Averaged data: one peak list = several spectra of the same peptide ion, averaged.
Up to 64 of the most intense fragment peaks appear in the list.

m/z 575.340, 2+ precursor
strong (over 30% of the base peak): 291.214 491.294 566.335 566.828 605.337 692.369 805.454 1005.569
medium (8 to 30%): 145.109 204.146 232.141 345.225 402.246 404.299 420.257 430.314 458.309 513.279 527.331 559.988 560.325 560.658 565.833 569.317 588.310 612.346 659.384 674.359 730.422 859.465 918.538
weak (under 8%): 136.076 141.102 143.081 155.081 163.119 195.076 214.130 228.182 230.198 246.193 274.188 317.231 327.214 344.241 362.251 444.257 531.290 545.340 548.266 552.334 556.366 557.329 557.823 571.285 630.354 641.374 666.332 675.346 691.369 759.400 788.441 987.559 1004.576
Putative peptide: [iTRAQ4plex]-SLLSNAEK[iTRAQ4plex] (very strong)
Molecular formula: C44[13C]6H88N12[15N]2O16
Matched intensity: 73%
What each peak is: {"145.109": "intact tag", "204.146": "a(1)", "232.141": "b(1)", "274.188": "y(1)-NH3", "291.214": "y(1)", "317.231": "a(2)", "327.214": "b(2)-H2O", "345.225": "b(2)", "402.246": "y(2)-H2O", "420.257": "y(2)", "430.314": "a(3)", "458.309": "b(3)", "491.294": "y(3)", "527.331": "b(4)-H2O", "545.340": "b(4)", "566.335": "prec-H2O²⁺", "566.828": "prec-NH3²⁺", "588.310": "y(4)-NH3", "605.337": "y(4)", "641.374": "b(5)-H2O", "659.384": "b(5)", "674.359": "y(5)-H2O", "675.346": "y(5)-NH3", "692.369": "y(5)", "730.422": "b(6)", "805.454": "y(6)", "859.465": "b(7)", "918.538": "y(7)"}

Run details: The sample derives from Plasmodium falciparum. Precursor fragmentation: HCD.